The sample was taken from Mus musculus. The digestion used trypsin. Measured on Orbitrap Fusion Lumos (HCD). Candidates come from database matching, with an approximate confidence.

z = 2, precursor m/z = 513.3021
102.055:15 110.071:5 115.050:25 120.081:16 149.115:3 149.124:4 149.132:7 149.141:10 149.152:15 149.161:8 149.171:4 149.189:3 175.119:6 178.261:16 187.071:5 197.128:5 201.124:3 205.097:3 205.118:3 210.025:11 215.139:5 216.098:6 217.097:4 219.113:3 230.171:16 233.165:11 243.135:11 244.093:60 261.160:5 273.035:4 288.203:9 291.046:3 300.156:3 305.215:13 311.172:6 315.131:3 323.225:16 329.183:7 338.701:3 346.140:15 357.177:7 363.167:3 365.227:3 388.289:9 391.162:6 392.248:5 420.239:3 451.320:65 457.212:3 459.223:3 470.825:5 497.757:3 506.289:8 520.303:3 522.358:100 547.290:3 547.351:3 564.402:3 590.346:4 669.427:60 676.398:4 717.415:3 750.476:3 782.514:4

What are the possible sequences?
1. GGELFAK(tmtpro): 95%

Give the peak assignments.
y1: 451.32
y2: 522.36
y3: 669.43
y4: 782.51
b2: 115.05
b3: 244.09
b4: 357.18
a3: 216.10
a4: 329.18
internal GE: 187.07
internal EL-CO: 215.14
internal FA: 219.11
internal LF-CO: 233.17
internal EL: 243.14
internal LF: 261.16
internal GEL: 300.16
immonium E: 102.06
immonium F: 120.08
whole tag: 305.22

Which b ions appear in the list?
b2, b3 and b4.

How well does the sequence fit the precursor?
Taking 513.3012 as the calculated m/z, the error equals +1.8 ppm.

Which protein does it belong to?
Synaptopodin 2-like protein (Synpo2l, Q8BWB1), residues 755 to 761.

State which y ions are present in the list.
y1, y2, y3 and y4.